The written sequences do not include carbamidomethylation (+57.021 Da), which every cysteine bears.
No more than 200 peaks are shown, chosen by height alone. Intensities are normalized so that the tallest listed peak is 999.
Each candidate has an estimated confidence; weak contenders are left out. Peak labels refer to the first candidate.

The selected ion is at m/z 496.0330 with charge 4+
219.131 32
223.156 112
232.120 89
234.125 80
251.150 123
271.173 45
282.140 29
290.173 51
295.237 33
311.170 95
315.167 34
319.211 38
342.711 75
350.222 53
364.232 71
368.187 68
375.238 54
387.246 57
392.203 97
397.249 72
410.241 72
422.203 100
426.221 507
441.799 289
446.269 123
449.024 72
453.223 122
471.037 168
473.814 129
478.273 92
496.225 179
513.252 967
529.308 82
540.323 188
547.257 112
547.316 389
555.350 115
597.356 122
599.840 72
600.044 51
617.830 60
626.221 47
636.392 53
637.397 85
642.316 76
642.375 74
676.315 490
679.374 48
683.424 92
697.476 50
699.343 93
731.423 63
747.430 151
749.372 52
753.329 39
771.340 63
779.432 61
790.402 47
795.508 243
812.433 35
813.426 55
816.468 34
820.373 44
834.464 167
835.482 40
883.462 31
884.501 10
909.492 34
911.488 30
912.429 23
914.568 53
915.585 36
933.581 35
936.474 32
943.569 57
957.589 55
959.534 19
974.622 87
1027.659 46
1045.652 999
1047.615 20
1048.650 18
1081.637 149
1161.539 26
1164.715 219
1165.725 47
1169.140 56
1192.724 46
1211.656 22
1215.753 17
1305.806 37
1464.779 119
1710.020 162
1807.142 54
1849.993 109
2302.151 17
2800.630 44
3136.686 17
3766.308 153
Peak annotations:
426.221 → y4
513.252 → y5 +S
676.315 → y6 +Y
936.474 → y8 +FL
251.150 → b2 +LH
364.232 → b3 +L
974.622 → b8
1045.652 → b9 +A
1192.724 → b10 +F
1305.806 → b11 +L
835.482 → b15++
1849.993 → y16-H2O
731.423 → b6-NH3
957.589 → b8-NH3
1027.659 → b9-H2O
223.156 → a2
Assignment: LHLLDRLLAFLYSGGHR (firm)
Share of listed intensity explained: 36%
Measured neutral mass: 1980.103 Da
Order not shown by the fragments: L1-H2, L4-L8, H16-R17

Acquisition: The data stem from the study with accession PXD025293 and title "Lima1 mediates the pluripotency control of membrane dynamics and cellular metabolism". Sample: Mus musculus. Experimental condition: treatment: proximity-dependent biotinylation of Lima1 interactors; extract: anti-biotin antibody enrichment of biotinylated peptides. Protein cleavage by trypsin. The spectra were recorded on timsTOF Pro. Fragments with a clear isotope pattern were recalculated as singly charged ions.